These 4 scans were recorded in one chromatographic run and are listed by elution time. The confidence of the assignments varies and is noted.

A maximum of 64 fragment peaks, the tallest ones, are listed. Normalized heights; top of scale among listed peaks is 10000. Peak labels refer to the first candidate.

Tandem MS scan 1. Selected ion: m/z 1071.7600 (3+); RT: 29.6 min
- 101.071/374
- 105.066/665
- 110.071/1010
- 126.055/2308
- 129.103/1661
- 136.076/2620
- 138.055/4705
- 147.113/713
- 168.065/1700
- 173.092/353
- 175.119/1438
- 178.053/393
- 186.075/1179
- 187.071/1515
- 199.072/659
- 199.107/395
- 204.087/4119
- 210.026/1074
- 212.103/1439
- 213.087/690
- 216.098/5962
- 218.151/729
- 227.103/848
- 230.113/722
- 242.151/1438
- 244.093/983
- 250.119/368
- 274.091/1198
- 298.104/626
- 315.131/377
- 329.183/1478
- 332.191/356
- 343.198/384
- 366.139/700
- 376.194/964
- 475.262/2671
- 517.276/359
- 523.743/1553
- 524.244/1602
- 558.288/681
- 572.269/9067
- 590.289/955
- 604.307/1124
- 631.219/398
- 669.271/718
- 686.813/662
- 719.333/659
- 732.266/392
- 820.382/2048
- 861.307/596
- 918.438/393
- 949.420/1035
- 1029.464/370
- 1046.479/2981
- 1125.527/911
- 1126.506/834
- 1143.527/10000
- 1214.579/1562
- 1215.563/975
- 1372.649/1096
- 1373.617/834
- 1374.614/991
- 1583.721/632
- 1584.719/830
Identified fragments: y1 175.119, y3 376.194, y4 475.262, y5 590.289, y6 719.333, y7 820.382, y8 949.420, y9 1046.479, y9^2 523.743, y10 1143.527, y10^2 572.269, y11 1214.579, b2 187.071, b3 244.093, b6 631.219, b7 732.266, b8 861.307, y9-NH3 1029.464, y10-H2O 1125.527, y10-NH3 1126.506, a3 216.098, internal TA 173.092, internal PE-CO 199.107, internal PE 227.103, internal AEN 315.131, internal PPETED 669.271, Y immonium 136.076, y9^2 isotope 524.244
Candidates:
1. GEGEEETENN(deam)DSETAENYAPPETEDVSNR, 35%
2. GEGEEETENNDSETAEN(deam)YAPPETEDVSNR, 35%
3. GEGEEETEN(deam)NDSETAENYAPPETEDVSNR, 30%
Protein: Sperm acrosome membrane-associated protein 1 (SPACA1, Q9HBV2); Measured neutral mass: 3212.258 Da

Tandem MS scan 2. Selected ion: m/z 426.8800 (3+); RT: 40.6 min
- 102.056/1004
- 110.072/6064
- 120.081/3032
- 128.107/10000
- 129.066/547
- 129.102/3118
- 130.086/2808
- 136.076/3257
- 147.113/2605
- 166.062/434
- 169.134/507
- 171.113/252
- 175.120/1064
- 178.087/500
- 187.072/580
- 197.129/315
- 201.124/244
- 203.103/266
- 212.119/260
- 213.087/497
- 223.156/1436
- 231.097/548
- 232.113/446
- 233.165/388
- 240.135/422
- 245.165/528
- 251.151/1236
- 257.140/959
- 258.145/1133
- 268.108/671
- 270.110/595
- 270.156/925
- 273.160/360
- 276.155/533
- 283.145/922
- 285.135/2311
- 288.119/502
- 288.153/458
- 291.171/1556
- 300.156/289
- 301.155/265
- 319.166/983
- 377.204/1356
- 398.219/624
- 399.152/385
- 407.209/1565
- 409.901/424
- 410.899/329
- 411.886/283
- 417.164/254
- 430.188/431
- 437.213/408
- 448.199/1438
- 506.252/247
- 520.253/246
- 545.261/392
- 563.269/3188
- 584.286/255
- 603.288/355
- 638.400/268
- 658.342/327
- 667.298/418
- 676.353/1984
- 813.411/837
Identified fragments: y1 147.113, y2 276.155, y3 377.204, y5 563.269, y6 676.353, y7 813.411, y7^2 407.209, b2 319.166, b4 603.288, y1-H2O 129.102, y1-NH3 130.086, y2-H2O 258.145, y5-H2O 545.261, y6-H2O 658.342, b2-H2O 301.155, a1 128.107, a2 291.171, internal IG 171.113, internal GE 187.072, internal ET-CO 203.103, internal ET-H2O 213.087, internal HI-CO 223.156, internal ET 231.097, internal HI 251.151, internal FH-CO 257.140, internal GET-H2O 270.110, internal FH 285.135, internal GET 288.119, internal IGE 300.156, internal FHI 398.219, internal GETE 417.164, internal HIGE 437.213, internal YFH 448.199, E immonium 102.056, H immonium 110.072, F immonium 120.081, Y immonium 136.076
Candidates:
1. (ac)-LYFHIGETEK, 90%
Intensity explained: 83%; Measured neutral mass: 1277.618 Da; Order taken from the database: L1-Y2, G6-E7

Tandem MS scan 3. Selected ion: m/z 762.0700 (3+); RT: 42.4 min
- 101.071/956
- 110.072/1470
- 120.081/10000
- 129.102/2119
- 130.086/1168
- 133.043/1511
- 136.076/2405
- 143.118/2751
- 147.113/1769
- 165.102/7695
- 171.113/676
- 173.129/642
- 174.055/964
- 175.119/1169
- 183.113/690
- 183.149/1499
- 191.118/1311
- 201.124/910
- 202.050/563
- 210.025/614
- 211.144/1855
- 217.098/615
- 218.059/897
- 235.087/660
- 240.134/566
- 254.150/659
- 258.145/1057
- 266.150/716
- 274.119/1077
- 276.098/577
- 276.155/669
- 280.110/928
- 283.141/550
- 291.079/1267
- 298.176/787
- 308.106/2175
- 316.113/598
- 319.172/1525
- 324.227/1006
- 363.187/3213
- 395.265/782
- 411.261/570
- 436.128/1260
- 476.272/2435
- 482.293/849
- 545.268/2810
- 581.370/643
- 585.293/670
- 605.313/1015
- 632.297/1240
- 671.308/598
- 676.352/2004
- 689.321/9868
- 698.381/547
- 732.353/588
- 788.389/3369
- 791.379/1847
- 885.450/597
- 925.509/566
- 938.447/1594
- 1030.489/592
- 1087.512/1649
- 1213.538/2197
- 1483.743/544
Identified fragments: y1 175.119, y3 319.172, y5 545.268, y6 632.297, y7 689.321, y8 788.389, y10 1030.489, y11 1087.512, b6 581.370, y7-H2O 671.308, b3-H2O 266.150, internal SIG-H2O 240.134, internal SIG 258.145, internal SPL 298.176, internal PLL 324.227, internal PLLA 395.265, internal SPLL 411.261, Q immonium 101.071
Candidates:
1. VSPLLASQSLSIGNQVGSPESGR isolated at M+1, 90%
Intensity explained: 30%; Protein: Acrosin-binding protein (ACRBP, Q8NEB7); Measured neutral mass: 2283.188 Da (M+1 peak); Order taken from the database: V1-A6, S7-I12, N14-Q15, P19-E20, S21-G22

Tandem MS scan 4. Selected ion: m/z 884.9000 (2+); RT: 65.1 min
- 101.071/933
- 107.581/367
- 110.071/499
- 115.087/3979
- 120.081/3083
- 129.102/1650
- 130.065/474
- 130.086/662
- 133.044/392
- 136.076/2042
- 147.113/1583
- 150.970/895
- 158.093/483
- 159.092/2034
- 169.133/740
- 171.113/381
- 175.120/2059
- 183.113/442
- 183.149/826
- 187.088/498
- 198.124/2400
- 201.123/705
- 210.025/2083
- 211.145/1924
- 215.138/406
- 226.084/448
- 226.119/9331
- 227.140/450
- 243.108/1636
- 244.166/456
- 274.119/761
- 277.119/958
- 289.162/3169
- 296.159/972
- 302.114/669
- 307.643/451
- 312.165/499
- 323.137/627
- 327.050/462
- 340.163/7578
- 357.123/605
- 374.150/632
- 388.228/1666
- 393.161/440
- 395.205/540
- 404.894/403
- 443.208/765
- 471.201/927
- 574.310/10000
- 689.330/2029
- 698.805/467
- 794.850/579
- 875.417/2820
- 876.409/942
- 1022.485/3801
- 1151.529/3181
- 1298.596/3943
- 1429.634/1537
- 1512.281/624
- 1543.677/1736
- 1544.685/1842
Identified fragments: y1 175.120, y3 289.162, y4 388.228, y5 574.310, y6 689.330, y7 875.417, y8 1022.485, y9 1151.529, y10 1298.596, y11 1429.634, y12 1543.677, b2 226.119, b3 340.163, b4 471.201, y1-NH3 158.093, b3-NH3 323.137, a2 198.124, a3 312.165, a4 443.208, internal QN 243.108, internal WD-CO 274.119, internal FE 277.119, internal WD 302.114, internal QNM 374.150, internal NMF 393.161, Q immonium 101.071, F immonium 120.081, W immonium 159.092, y12 isotope 1544.685
Candidates:
1. PQNMFEFWDWVGGR, 99%
Intensity explained: 72%; Protein: Glucose-6-phosphate isomerase (GPI, P06744); Measured neutral mass: 1767.785 Da; Order taken from the database: P1-Q2

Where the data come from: The sample under study is from Homo sapiens. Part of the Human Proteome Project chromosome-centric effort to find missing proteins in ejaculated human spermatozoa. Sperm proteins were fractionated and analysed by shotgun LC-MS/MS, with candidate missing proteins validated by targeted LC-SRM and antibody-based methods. Conditions of this sample: material: ejaculated spermatozoa. Fragmentation technique: HCD.